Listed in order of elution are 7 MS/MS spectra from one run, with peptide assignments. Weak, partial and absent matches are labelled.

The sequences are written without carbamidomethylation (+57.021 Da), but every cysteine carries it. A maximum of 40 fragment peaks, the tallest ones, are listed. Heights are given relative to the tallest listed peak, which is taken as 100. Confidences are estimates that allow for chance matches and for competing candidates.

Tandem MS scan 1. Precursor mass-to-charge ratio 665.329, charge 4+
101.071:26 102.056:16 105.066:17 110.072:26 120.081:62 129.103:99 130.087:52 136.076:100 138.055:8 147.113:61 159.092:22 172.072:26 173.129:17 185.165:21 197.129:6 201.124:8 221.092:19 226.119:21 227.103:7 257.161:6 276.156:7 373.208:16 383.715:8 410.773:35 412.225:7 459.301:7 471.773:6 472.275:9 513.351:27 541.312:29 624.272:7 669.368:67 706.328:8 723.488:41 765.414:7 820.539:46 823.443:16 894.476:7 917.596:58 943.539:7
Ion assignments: y1 +K (147.113), y4 +PRL (513.351), y6 +PL (723.488), y7 +P (820.539), y7++ (410.773), y8 +P (917.596), y8++ (459.301), b5 (541.312), b6 +Q (669.368), b7++ +P (383.715), b8 +G (823.443), b8++ (412.225), b9 +A (894.476), y1-H2O (129.103), y1-NH3 (130.087), a2 (185.165), internal QP (226.119), internal EP (227.103), immonium Q (101.071), immonium E (102.056)
Potential peptides:
1. IVRGDQPGASGDNDDDEPPPLPRLK | 0.90
Formula: C112H180N34O41 | Cleavages seen: 10 of 24

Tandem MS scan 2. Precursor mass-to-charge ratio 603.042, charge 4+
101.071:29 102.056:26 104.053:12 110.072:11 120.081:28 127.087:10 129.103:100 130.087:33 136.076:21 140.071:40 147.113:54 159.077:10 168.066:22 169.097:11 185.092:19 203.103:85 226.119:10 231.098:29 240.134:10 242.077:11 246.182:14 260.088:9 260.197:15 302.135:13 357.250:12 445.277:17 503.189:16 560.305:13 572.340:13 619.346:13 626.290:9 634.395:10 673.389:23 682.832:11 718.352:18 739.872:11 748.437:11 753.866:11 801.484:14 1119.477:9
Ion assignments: y1 +K (147.113), y2 +V (246.182), y4 +AQ (445.277), y5 +D (560.305), y6 +L (673.389), y7 +K (801.484), b2 +TE (231.098), y1-H2O (129.103), y1-NH3 (130.087), a2 (203.103), internal GSD-H2O (242.077), internal GSD (260.088), immonium Q (101.071), immonium E (102.056), immonium M (104.053)
Potential peptides:
1. TEGSDLCDRVSEMQKLDAQVK | 0.90
Formula: C97H165N29O38S2 | Cleavages seen: 7 of 20

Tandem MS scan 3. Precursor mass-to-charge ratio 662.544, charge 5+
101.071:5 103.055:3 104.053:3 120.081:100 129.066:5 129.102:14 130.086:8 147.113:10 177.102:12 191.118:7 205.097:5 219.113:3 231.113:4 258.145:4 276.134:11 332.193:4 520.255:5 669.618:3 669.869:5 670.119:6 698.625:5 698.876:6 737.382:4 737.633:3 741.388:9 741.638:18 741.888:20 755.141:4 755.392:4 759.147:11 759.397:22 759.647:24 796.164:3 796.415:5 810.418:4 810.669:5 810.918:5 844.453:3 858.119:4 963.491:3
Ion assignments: y1 +K (147.113), y3 +GQ (332.193), y5 +GM (520.255), b2 +AG (129.066), b3 +F (276.134), y1-H2O (129.102), y1-NH3 (130.086), y2-NH3 (258.145), y15-NH3++ (810.918), a2 (101.071), internal GF-CO (177.102), internal FA-CO (191.118), internal GF (205.097), internal FA (219.113), immonium M (104.053), immonium F (120.081)
Potential peptides:
1. AGFAGDDAPRAVFPSIVGRPRHQGVMVGMGQK | 0.60

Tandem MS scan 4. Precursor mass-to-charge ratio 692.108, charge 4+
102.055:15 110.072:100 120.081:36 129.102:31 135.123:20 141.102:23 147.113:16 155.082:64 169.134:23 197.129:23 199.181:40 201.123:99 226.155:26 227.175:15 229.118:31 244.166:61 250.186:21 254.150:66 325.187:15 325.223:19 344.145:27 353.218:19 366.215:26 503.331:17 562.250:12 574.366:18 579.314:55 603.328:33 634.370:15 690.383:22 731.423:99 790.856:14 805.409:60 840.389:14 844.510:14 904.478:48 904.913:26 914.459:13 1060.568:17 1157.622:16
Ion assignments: y1 +K (147.113), y4 +SIR (503.331), y5 +M (634.370), y6 +P (731.423), y6++ (366.215), y7 +I (844.510), b2 +DL (229.118), b3 +D (344.145), b15++ (840.389), b16++ +E (904.913), y1-H2O (129.102), a2 (201.123), immonium E (102.055), immonium H (110.072), immonium F (120.081)
Potential peptides:
1. DLDIFDRVGHSTAHDEIIPMSIRK | 0.90
Formula: C120H193N35O38S | Cleavages seen: 9 of 23
Probable co-eluting peptide: IIPGVVDGEFLPK (2+), giving b2 (227.175), y2 (244.166), y6 (690.383), y7 (805.409), y8 (904.478), y10 (1060.568), y11 (1157.622)

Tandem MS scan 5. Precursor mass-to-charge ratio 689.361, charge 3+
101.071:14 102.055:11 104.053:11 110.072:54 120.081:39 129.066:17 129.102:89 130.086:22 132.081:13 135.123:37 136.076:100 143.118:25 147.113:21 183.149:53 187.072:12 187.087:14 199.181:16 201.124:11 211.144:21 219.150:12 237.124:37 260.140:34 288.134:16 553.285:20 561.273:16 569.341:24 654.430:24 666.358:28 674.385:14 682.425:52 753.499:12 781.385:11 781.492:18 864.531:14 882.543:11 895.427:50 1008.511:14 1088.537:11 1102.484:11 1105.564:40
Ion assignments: y1 +K (147.113), y5 (666.358), y6 +D (781.385), y7 +N (895.427), y8 +I (1008.511), y9 +P (1105.564), y9++ (553.285), b2 +TW (288.134), y1-H2O (129.102), y1-NH3 (130.086), y9-NH3 (1088.537), a2 (260.140), immonium E (102.055), immonium F (120.081)
Potential peptides:
1. TWKFVEGLPINDFSREK | 0.90
Formula: C96H144N24O27 | Cleavages seen: 7 of 16

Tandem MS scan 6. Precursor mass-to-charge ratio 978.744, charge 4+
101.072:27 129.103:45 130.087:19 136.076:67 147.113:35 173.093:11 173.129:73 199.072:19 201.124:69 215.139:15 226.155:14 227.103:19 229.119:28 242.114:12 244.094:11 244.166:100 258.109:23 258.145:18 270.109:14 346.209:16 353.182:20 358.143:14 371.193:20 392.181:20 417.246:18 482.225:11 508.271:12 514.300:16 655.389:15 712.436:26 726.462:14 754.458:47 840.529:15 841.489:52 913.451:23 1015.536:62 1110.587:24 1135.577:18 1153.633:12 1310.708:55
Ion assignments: y1 +K (147.113), y2 +P (244.166), b2 +VT (201.124), b3 +G (258.145), b6 +QRL (655.389), b7 +V (754.458), b8 +S (841.489), b12 (1153.633), y1-H2O (129.103), y1-NH3 (130.087), y2-H2O (226.155), a2 (173.129), a7 (726.462), internal VE (229.119), internal SPG (242.114), internal NE (244.094), immonium Q (101.072), immonium Y (136.076)
Potential peptides:
1. VTGQRLVSPGSANETSSILVESVTRSSTETCYSAIPK | 0.60

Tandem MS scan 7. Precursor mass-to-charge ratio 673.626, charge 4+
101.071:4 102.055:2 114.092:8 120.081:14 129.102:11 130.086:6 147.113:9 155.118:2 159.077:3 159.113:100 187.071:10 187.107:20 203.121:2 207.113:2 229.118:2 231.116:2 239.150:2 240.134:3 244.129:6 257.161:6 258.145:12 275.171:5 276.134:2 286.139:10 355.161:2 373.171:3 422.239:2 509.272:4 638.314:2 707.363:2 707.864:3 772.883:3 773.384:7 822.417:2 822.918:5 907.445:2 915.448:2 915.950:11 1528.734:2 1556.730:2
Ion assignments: y1 +K (147.113), y1-H2O (129.102), y1-NH3 (130.086), b6-NH3++ (275.171), immonium Q (101.071), immonium F (120.081)
Potential peptides:
1. KAVLGPLVGAVDQGTSSTRFLVFNSK | 0.50
Probable co-eluting peptide: SVGEVMAIGRTFEESFQK (3+), giving b2 (187.107), b3 (244.129), b4 (373.171), y3 (422.239), y4 (509.272), y5 (638.314)

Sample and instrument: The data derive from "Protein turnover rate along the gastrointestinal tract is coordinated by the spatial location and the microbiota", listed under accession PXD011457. Organism(s): Mus musculus. Conditions of this sample: fraction: SAX fraction pH 3. Proteolysis: trypsin. Frag. method: HCD.